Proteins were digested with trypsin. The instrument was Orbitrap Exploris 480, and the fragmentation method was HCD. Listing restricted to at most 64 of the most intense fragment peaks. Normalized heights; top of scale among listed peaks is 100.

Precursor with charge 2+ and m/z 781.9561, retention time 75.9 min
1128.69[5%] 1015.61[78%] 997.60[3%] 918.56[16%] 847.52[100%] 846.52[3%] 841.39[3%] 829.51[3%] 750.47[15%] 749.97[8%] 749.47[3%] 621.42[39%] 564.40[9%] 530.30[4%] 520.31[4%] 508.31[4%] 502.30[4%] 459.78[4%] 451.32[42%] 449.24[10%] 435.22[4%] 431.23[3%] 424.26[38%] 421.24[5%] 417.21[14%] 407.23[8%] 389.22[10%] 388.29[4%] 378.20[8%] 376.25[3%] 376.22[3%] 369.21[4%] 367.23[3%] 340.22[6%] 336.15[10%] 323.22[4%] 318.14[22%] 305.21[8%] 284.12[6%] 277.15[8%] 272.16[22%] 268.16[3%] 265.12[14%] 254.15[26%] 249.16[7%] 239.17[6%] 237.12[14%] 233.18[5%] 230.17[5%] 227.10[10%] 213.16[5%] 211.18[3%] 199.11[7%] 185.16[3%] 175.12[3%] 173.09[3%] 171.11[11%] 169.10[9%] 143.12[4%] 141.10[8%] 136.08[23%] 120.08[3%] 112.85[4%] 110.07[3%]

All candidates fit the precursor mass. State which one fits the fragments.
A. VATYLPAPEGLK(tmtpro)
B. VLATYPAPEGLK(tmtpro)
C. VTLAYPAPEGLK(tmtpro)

Option A: VATYLPAPEGLK(tmtpro). For the b and y ions, the match counts are 13 for A, 10 for B and 9 for C.

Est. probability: 0.99
Annotation: y5 at 847.52, y7 at 1015.61, y1 at 451.32, y3 at 621.42, b3-H2O at 254.15, imm. Y at 136.08, internal ATY-H2O at 318.14, b3 at 272.16, y6 at 918.56, y4 at 750.47, b4-H2O at 417.21, internal TY-CO at 237.12, internal TY at 265.12, b2 at 171.11, internal PE at 227.10, internal ATY at 336.15, internal ATYL at 449.24, internal PA at 169.10, y2 at 564.40, internal TYL at 378.20, internal YL at 277.15, internal PA-CO at 141.10, a4 at 407.23, whole tag at 305.21, internal PE-CO at 199.11, internal YL-CO at 249.16, internal PEG at 284.12, y8 at 1128.69, b4 at 435.22, y6++ at 459.78, a2 at 143.12, y7++ at 508.31, b5-H2O at 530.30, y5-H2O at 829.51, internal AT at 173.09, y7-H2O at 997.60